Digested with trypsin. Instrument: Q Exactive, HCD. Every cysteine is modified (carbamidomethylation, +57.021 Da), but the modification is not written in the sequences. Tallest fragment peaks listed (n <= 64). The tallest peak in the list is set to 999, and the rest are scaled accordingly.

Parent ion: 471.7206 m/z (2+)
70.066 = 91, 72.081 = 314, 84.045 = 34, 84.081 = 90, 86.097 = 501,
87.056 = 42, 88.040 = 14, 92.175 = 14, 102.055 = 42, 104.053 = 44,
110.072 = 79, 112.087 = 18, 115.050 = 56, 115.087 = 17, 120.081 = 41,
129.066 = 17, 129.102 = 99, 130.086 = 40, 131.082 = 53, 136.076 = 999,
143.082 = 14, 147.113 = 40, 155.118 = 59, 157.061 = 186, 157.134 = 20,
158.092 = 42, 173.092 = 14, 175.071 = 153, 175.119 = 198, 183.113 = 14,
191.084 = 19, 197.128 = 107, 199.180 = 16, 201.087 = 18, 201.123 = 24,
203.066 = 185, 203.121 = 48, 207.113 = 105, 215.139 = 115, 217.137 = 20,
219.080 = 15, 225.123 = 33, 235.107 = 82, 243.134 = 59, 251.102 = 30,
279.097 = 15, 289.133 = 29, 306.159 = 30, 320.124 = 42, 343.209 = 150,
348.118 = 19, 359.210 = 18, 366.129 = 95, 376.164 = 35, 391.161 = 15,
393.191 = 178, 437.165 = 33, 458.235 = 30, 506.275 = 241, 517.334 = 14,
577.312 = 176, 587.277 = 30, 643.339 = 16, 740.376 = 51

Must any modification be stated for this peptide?
No, there is none to report.

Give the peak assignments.
ion	m/z
y1 +R	175.119
y2 +M	306.159
y3 +S	393.191
y4 +I	506.275
y5 +A	577.312
y6 +Y	740.376
b2 +SD	203.066
b3 +Y	366.129
b4 +A	437.165
y1-NH3	158.092
y2-NH3	289.133
y3-NH3	376.164
b3-H2O	348.118
a2	175.071
internal IS-H2O	183.113
internal SM-CO	191.084
internal IS	201.123
internal YA-CO	207.113
internal SM	219.080
internal YA	235.107
internal DY-CO	251.102
internal DY	279.097
L/I immonium	86.097
D immonium	88.040
M immonium	104.053
R-NH3 immonium	112.087
Y immonium	136.076

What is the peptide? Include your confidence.
SDYAISMR
Confidence: very strong, 99%
Competing matches: -

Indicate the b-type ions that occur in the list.
b2, b3 and b4.

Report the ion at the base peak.
The peak at m/z 136.076 is assigned to Y immonium, which represents the immonium ion of tyrosine.